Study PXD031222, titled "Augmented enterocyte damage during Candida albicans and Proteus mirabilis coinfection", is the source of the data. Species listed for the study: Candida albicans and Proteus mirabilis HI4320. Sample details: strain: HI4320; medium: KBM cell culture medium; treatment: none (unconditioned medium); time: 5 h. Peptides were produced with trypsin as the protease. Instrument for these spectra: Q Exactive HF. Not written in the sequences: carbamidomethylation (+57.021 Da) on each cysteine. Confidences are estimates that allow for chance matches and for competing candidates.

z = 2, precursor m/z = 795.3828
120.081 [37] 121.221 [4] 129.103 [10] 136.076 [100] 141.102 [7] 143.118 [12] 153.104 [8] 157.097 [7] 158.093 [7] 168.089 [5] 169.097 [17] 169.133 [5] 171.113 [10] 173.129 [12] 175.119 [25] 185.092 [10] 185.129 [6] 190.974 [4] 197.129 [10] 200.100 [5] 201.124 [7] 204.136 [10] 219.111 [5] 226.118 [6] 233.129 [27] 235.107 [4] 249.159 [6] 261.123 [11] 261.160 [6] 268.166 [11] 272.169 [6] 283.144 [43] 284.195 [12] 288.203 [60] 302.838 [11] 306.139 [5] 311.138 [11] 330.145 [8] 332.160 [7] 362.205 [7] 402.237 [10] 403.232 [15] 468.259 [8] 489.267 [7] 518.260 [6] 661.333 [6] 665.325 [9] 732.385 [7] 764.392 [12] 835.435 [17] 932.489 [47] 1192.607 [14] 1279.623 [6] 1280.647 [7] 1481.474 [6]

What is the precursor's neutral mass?
1588.751 Da. Working: subtract the proton mass 1.00728 from the m/z, then multiply by 2.

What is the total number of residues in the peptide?
Its length is 13 residues.

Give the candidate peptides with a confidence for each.
YFSPYPAVFDDLR
ID confidence: confident
Other possibilities: none

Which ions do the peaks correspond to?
{"120.08": "immonium F", "136.08": "immonium Y", "141.10": "int. PA-CO", "143.12": "int. AV-CO", "157.10": "int. SP-CO", "158.09": "y1-NH3", "169.10": "int. PA", "171.11": "int. AV", "175.12": "y1", "185.09": "int. SP", "233.13": "int. PY-CO", "235.11": "int. FS", "261.12": "int. PY", "268.17": "int. PAV", "283.14": "a2", "288.20": "y2", "311.14": "b2", "332.16": "int. FSP", "403.23": "y3", "518.26": "y4", "665.33": "y5", "764.39": "y6", "835.44": "y7", "932.49": "y8", "1192.61": "y10", "1279.62": "y11"}